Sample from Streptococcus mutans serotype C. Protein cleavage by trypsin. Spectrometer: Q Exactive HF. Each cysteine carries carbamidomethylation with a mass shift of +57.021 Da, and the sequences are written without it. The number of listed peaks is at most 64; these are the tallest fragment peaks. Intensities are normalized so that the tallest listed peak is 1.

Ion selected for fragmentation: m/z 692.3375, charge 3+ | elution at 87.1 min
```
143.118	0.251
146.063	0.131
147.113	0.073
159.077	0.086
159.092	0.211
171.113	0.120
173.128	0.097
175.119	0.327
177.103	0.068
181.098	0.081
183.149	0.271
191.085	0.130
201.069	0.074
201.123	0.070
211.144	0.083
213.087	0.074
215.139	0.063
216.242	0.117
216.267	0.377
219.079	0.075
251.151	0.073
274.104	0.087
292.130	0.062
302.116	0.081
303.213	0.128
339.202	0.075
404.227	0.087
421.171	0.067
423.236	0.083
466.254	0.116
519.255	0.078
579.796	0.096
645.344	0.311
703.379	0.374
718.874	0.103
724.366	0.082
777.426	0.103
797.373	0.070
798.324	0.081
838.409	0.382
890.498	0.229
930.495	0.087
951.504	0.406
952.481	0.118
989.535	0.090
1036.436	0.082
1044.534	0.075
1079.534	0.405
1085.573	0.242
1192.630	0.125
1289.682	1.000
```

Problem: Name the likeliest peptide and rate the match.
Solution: MSTGDFFPLQINYEEKR (confidence 99%)

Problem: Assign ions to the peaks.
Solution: 175.119: y1; 303.213: y2; 724.366: y5; 838.409: y6; 951.504: y7; 1079.534: y8; 1192.630: y9; 1289.682: y10; 645.344: y10++; 718.874: y11++; 219.079: b2; 201.069: b2-H2O; 302.116: b3-H2O; 191.085: a2; 292.130: a3; 159.077: int TG; 183.149: int PL-CO; 211.144: int PL; 274.104: int TGD; 339.202: int PLQ; 421.171: int TGDF; 519.255: int QINY

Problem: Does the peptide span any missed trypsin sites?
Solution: Missed after K16; count 1.

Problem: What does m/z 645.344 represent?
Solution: Ion: y10++. m/z: 645.344. Corresponds to the last 10 residues (PLQINYEEKR), charge 2+.